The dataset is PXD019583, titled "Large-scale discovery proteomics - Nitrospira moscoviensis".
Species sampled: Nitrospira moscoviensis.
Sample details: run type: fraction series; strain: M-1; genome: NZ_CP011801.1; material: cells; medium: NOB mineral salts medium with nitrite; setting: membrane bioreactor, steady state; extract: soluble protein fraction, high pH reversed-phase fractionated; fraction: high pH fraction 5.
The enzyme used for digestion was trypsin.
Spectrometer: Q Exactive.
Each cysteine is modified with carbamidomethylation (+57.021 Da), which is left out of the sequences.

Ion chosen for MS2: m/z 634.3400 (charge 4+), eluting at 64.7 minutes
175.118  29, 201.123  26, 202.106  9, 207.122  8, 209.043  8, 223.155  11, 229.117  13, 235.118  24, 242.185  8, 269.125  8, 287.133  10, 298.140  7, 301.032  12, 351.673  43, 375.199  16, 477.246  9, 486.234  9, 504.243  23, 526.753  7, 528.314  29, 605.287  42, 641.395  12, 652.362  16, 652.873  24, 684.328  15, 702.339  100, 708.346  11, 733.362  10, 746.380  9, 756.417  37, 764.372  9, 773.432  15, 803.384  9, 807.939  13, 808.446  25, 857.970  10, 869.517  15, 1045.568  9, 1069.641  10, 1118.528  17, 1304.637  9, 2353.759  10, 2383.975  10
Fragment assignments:
| m/z | ion |
|---|---|
| 175.118 | y1 +R |
| 375.199 | y3 +AE |
| 504.243 | y4 +E |
| 605.287 | y5 +T |
| 702.339 | y6 +P |
| 351.673 | y6 2+ |
| 803.384 | y7 +T |
| 1118.528 | y10 +ESV |
| 733.362 | y13 2+ +PHI |
| 242.185 | b2 +KL |
| 528.314 | b6 |
| 641.395 | b7 +I |
| 756.417 | b8 +D |
| 869.517 | b9 +I |
| 652.362 | b13 2+ |
| 773.432 | b15 2+ +IE |
| 287.133 | y2-NH3 |
| 486.234 | y4-H2O |
| 684.328 | y6-H2O |
| 807.939 | b16-H2O 2+ |
| 857.970 | b17-NH3 2+ |
| 201.123 | int(LS) |
| 207.122 | int(PH-CO) |
| 229.117 | int(ID) |
| 235.118 | int(PH) |
| 477.246 | int(PHIE) |
| 808.446 | b16-H2O 2+ iso1 |
Sequence: KLSAGAIDIVTPHIESVTPTEAER
Chance of being right: 0.99
Next best: n/a
Calculated monoisotopic mass: 2533.3388 Da
Precursor error: -3.1 ppm
Matched intensity: 78%
Protein: IPT/TIG domain-containing protein (NITMOv2_2480, A0A0K2GD69)
Species: Nitrospira moscoviensis